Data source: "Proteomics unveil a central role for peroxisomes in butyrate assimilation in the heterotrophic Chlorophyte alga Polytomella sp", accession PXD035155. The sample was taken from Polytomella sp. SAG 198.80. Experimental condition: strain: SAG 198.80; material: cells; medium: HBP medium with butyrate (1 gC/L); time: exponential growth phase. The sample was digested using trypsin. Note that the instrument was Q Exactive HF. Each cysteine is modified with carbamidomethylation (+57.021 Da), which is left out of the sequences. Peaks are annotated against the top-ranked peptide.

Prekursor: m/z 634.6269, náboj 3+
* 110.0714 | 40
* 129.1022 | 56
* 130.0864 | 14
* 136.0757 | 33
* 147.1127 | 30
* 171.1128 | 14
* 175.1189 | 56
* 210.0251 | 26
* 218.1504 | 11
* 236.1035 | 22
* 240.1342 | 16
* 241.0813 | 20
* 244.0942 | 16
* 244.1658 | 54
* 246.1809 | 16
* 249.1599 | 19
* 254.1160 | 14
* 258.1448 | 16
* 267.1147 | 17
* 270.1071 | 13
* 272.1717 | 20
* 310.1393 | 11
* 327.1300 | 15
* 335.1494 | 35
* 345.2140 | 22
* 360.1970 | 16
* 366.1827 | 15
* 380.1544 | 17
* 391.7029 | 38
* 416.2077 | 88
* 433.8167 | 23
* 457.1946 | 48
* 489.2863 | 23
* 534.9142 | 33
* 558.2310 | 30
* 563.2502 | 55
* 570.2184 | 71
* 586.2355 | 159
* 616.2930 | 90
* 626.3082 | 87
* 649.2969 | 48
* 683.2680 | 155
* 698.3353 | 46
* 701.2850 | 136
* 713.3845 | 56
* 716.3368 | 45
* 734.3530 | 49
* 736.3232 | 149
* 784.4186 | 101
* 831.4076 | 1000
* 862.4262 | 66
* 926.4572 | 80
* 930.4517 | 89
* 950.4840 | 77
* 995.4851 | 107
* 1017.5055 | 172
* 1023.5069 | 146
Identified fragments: y1 (147.1127), y2 (246.1809), y6 (734.3530), y7 (831.4076), y7 2+ (416.2077), y9 (1017.5055), b7 (701.2850), y1-H2O (129.1022), y1-NH3 (130.0864), b3-NH3 (270.1071), b4-NH3 (327.1300), b6-NH3 (570.2184), b7-H2O (683.2680), internal NE (244.0942), internal PTEE (457.1946), internal PTEEE (586.2355)
Peptide: QASGNENPSSVPTEEEVK
Reliability: 0.90
Modifications: none; Molecular formula: C77H124N22O34; Monoisotopic mass: 1900.8650 Da; Neutral mass: 1900.859 Da; Order taken from the database: Q1-N7, P8-S9, S10-V11, T13-E16